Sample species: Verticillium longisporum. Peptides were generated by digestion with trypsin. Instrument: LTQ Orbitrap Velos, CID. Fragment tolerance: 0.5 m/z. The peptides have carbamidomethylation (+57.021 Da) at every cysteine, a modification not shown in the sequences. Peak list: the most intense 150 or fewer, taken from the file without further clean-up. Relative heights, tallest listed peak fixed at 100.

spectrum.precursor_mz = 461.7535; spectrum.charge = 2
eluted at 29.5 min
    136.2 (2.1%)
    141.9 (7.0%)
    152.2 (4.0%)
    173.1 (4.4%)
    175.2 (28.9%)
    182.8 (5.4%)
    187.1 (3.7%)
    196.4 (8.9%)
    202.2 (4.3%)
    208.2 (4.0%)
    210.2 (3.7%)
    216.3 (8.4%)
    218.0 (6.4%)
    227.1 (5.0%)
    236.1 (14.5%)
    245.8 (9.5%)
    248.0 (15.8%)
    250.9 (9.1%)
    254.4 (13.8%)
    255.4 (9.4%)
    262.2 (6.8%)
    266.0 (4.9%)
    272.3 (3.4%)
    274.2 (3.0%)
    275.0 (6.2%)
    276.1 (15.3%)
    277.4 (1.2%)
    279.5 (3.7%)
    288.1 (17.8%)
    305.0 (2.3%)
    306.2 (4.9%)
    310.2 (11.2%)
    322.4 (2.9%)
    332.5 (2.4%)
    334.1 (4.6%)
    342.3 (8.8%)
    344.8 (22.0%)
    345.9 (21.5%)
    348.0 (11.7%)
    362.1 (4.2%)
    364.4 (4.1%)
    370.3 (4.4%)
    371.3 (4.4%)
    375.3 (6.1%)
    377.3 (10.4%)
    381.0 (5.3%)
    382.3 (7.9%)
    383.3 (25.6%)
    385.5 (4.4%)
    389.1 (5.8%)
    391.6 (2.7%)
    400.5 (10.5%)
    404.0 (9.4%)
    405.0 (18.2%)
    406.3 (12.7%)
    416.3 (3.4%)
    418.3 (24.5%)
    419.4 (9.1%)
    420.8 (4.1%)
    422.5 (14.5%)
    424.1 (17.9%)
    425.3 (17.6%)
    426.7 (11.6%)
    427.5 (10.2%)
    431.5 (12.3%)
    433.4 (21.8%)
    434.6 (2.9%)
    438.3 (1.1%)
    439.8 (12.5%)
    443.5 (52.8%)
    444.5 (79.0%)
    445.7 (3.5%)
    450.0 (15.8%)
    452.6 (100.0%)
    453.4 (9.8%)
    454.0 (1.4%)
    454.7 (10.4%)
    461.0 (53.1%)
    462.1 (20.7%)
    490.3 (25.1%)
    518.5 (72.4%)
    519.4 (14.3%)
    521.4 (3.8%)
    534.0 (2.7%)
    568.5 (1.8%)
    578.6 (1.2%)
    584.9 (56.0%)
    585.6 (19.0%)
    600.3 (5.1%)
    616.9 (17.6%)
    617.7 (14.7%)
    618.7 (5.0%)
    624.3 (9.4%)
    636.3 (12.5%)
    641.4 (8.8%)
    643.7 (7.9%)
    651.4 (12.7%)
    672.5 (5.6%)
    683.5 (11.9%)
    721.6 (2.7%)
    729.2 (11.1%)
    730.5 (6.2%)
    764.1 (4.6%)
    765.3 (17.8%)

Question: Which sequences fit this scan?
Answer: ASFVETIR (0.99)

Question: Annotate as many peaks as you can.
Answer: y(1) at 175.2, y(2) or b(3)-H2O at 288.1, b(3) at 306.2, y(3) at 389.1, precursor-H2O^2 at 452.6, y(4) at 518.5, y(4) 13C at 519.4, y(5)-NH3 at 600.3

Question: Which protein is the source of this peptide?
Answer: Mannose-6-phosphate isomerase (BN1708_006331, A0A0G4MJ63), residues 336 to 343; it is shared, with other genes numbering 2.